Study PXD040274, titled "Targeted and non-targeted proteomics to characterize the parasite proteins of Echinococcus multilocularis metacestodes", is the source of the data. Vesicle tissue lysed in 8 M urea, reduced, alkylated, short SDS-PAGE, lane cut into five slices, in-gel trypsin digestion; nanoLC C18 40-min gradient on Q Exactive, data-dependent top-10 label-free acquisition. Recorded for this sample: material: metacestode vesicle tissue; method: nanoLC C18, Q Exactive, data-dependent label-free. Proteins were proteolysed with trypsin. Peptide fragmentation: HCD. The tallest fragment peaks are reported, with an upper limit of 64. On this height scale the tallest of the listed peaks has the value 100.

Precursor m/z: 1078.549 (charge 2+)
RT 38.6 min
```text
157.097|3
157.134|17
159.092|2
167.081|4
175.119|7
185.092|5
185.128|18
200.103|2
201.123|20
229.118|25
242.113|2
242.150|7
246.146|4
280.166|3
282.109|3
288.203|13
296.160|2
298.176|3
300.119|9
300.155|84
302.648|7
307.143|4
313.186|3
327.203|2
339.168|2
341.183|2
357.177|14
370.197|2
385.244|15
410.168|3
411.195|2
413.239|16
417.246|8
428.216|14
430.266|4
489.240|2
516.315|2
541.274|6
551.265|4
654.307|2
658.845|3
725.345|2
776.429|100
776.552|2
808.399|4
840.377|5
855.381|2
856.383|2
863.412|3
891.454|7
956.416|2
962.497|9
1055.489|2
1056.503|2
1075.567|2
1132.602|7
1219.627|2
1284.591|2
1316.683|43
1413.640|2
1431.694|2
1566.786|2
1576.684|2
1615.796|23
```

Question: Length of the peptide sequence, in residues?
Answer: A total of 20 residues.

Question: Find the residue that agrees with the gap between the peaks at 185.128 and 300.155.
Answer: Gap 115.027: aspartate (D), residue mass 115.027.

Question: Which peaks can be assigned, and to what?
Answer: y1 +R = 175.119 | y2 +I = 288.203 | y3 +E = 417.246 | y4 +V = 516.315 | y6 +PY = 776.429 | y7 +D = 891.454 | y8 +A = 962.497 | y10 +GL = 1132.602 | y11 +S = 1219.627 | y12 +P = 1316.683 | y12++ = 658.845 | y15 +PSD = 1615.796 | y15++ = 808.399 | b2 +AI = 185.128 | b3 +D = 300.155 | b4 +L = 413.239 | a2 = 157.134 | a4 = 385.244 | int PS-CO = 157.097 | int PS-H2O = 167.081 | int PS = 185.092 | int ID-CO = 201.123 | int ID = 229.118 | int PSG = 242.113 | int LQ = 242.150 | int PSD-H2O = 282.109 | int PSD = 300.119 | int DLQ = 357.177

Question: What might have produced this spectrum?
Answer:
#1 AIDLQPSDPSGLADPYVEIR (prob. 0.99)

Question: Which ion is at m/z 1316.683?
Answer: At m/z 1316.683 the ion is y12, which denotes the last 12 residues (PSGLADPYVEIR), charge 1+.

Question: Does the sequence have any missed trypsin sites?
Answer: No site was missed.

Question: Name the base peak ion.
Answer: mz=776.429; ion=y6; description=the last 6 residues (PYVEIR), charge 1+

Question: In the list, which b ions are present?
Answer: b2, b3 and b4.